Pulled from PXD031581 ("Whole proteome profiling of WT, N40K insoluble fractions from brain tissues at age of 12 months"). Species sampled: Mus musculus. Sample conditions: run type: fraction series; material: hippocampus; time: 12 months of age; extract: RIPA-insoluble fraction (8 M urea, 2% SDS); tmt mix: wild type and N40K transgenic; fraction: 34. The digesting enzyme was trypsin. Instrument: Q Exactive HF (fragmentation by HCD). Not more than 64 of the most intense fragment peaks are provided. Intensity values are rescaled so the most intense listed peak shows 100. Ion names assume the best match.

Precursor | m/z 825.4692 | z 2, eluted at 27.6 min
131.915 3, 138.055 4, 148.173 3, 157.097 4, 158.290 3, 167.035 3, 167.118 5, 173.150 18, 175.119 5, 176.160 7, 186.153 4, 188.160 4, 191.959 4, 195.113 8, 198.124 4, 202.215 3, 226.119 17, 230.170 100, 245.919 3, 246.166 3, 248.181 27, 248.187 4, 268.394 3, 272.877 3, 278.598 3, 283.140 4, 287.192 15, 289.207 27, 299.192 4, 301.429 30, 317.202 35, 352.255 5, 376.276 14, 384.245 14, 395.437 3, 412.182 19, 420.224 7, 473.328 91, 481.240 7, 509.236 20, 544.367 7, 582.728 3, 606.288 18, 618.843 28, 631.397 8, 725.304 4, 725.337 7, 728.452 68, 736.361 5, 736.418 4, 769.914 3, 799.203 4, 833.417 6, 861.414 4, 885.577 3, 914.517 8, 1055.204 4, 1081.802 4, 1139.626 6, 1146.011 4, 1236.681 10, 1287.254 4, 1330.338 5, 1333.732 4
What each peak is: 167.118 [internal PP-CO], 195.113 [internal PP], 198.124 [internal PQ-CO], 226.119 [internal PQ], 230.170 [intact tag], 283.140 [internal PQG], 289.207 [a1], 317.202 [b1], 376.276 [y1], 412.182 [internal PQGE], 420.224 [internal PPPQ], 473.328 [y2], 509.236 [internal PPQGE], 544.367 [y3], 606.288 [internal PPPQGE], 618.843 [y10^2+], 631.397 [y4], 728.452 [y5], 736.418 [b5], 914.517 [y7], 1139.626 [y9], 1236.681 [y10], 1333.732 [y11]
Peptide: (tmt)-SPPPQGEPSAPK(tmt)
ID confidence: high
Modified residues: a TMT 6/10/11-plex tag on the N-terminus and a TMT 6/10/11-plex tag on K12 | Chemical formula: C68[13C]8H122N16[15N]2O22 | Calculated monoisotopic mass: 1648.9190 Da | Intensity explained: 67% | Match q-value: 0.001 | From protein: Neural cell adhesion molecule 1 (Ncam1, A0A0A6YY91) | Species: Mus musculus | Neutral mass: 1648.924 Da | Order not shown by the fragments: P4-Q5, G6-E7